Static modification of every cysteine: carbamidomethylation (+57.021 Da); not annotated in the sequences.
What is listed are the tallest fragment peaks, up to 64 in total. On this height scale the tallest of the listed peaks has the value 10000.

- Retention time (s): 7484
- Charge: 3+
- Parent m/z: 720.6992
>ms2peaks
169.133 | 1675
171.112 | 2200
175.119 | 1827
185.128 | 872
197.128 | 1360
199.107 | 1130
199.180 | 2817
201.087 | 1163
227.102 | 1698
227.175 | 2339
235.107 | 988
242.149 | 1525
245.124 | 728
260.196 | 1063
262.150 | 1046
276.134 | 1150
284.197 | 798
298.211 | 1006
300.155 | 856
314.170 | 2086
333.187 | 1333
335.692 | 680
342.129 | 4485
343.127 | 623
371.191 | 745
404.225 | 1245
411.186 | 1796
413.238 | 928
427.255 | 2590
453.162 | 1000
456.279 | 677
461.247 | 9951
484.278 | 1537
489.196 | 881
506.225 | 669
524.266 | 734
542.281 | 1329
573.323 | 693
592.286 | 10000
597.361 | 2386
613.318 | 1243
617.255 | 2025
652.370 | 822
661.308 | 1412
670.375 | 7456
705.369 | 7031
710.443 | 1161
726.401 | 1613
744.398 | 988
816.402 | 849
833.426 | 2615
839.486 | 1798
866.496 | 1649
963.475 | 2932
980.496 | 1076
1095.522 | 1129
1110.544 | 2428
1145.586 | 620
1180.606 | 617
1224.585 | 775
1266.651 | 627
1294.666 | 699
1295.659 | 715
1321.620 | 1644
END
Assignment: IIAELGLEPEDFQLMGAASR
Confidence in the match: good, 90%
Modified residues: none
Molecular formula: C95H154N24O31S
Monoisotopic mass: 2159.0933 Da
Cleavages seen: 16 of 19
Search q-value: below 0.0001
Protein match: Surface antigen domain-containing protein (SPO0876a, V5UZ05)
Residues: 26-45
Taxon: Ruegeria pomeroyi
Precursor neutral mass: 2159.076 Da
Labelled peaks: y(6) 592.286, y(5) 461.247, y(7) 705.369, internal PED 342.129, y(9)-NH3 963.475, a(2) 199.180, y(8) 833.426, b(4) 427.255, b(6) 597.361, b(2) 227.175, internal LG 171.112, internal IAE 314.170, internal PEDFQ 617.255, y(1) 175.119, b(8) 839.486, internal EP 227.102, y(12) 1321.620, internal QL 242.149, y(12)^2 661.308, y(3) 333.187, y(4) 404.225, internal AE 201.087, b(7) 710.443, internal FQ 276.134, internal EP-CO 199.107, y(10) 1095.522, y(9) 980.496, y(2) 262.150, b(3) 298.211, internal ELGL 413.238, internal PEDF 489.196, internal IA 185.128, internal ELG 300.155, y(8)-NH3 816.402, internal LGL 284.197, internal AELG 371.191, y(2)-NH3 245.124, b(11) 1180.606

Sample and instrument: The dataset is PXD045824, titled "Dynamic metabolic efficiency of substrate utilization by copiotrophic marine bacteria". Species listed for the study: Alteromonas macleodii and Ruegeria pomeroyi DSS-3. Protein extracts, tryptic digest; trap and C18 Reprosil-Gold nanoLC column, 190 min formic acid/acetonitrile gradient; Orbitrap Fusion, orbitrap MS1 at 240000 resolution, data-dependent ion-trap MS/MS, label-free. The sample: strain: DSS-3; material: cells; medium: acetate. The peptides result from digestion with trypsin. The measurements were made on Orbitrap Fusion.